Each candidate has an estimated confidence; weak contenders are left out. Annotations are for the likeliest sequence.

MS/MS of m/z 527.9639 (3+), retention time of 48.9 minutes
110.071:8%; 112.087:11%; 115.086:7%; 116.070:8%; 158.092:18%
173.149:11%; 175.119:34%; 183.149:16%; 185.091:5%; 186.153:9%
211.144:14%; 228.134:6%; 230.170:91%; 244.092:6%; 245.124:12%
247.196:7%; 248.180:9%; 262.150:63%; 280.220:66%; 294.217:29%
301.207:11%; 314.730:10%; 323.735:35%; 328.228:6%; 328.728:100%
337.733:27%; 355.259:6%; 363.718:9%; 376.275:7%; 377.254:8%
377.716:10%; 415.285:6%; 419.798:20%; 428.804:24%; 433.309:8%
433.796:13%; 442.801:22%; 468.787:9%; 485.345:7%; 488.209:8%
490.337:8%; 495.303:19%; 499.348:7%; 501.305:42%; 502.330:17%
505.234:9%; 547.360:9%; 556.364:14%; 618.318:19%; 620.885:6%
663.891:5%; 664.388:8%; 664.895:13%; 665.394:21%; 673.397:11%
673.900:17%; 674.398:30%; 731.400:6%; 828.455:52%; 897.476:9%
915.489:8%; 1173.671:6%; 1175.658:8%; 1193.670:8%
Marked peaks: y1 at 175.12; y2 at 262.15; y4 at 505.23; y5 at 618.32; y6 at 731.40; y7 at 828.46; b1++ at 294.22; b2++ at 377.72; y1-NH3 at 158.09; y2-NH3 at 245.12; y4-NH3 at 488.21; y8-H3PO4 at 897.48; b2-H3PO4++ at 328.73; b3-H3PO4++ at 377.25; b4-H3PO4++ at 433.80; b5-H3PO4++ at 490.34; b6-H2O at 1173.67; b6-H3PO4++ at 547.36; precursor-H3PO4+++ at 495.30; Imm-R-NH3 at 112.09; intact tag at 230.17
Top candidate: [TMT6plex]-K[TMT6plex]S[Phospho]PIINESR [99%]
Modified residues: a TMT 6/10/11-plex tag on the N-terminus, a TMT 6/10/11-plex tag on K1 and phosphorylation on S2; Chemical formula: C60[13C]8H119N16[15N]2O22P; Theoretical neutral mass: 1580.8693 Da; Precursor error: +0.4 ppm; Source protein: Serine/threonine-protein kinase PRP4 homolog (PRP4K, Q13523); Position in protein: 276-284; Organism: Homo sapiens; Neutral mass: 1580.870 Da

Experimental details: This sample is of Homo sapiens origin. Sample conditions: strain: HuCCT1; material: biliary tract cancer cells; extract: IMAC phosphopeptide enrichment. Proteolytic enzyme: trypsin. Instrument | Q Exactive.